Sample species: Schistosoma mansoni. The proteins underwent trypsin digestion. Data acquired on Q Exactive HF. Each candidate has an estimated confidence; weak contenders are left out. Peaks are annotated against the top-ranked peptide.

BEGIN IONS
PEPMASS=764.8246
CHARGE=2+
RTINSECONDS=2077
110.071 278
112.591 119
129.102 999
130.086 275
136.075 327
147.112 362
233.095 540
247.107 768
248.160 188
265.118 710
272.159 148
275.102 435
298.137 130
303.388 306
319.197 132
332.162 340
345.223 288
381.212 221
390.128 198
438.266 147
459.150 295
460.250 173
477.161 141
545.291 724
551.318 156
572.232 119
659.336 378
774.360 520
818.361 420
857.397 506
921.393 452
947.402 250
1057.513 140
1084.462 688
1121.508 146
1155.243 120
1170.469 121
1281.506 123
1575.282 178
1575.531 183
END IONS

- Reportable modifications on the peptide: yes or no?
  Yes. What should be reported: oxidation on M6.

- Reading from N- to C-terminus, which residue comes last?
  Lysine, K.

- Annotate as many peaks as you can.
  129.102,y1-18
545.291,y5
265.118,a2
774.360,y7
857.397,y8-64
921.393,y8
275.102,b2-18
659.336,y6
147.112,y1
136.075,imm(Y)
130.086,y1-17
390.128,b3-18
248.160,y2
1121.508,y10
477.161,b4-18
1057.513,y10-64
319.197,y3
298.137,int PEA

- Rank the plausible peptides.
  EYDSLM[Oxidation]DNPEATK (0.99)
Likely co-fragmented peptide: TMVIHENEDDLGR (2+), giving b2 233.095, b3 332.162, y3 345.223, y4 460.250, y7 818.361, y8 947.402, y9 1084.462